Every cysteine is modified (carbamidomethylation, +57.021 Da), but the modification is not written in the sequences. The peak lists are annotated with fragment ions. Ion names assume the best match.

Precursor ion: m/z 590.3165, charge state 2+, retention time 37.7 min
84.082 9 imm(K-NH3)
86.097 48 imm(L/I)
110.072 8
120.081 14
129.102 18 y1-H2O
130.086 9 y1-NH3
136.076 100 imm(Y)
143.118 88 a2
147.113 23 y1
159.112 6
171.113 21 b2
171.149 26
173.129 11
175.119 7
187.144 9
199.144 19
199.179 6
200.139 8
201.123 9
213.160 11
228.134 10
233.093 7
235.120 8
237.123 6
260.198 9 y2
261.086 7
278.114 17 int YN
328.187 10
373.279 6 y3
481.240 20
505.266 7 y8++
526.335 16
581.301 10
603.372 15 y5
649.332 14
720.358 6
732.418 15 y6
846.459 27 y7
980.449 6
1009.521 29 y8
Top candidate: GIYNETELLK
Reliability: near certain
Next best: none found
Calculated monoisotopic mass: 1178.6183 Da
Precursor mass error: +0.1 ppm
Cleavages seen: 7 of 9
Precursor neutral mass: 1178.618 Da
Residues whose order the peaks leave open: G1-I2, T6-E7

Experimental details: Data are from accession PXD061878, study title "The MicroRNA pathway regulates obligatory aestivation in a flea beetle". Organism of origin: Psylliodes chrysocephalus. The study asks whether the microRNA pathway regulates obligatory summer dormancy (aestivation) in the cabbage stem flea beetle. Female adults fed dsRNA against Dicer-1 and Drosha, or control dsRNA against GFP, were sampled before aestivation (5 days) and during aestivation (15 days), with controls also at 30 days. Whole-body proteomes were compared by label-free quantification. The protein sample was treated with trypsin for digestion. Acquisition: HCD on Q Exactive.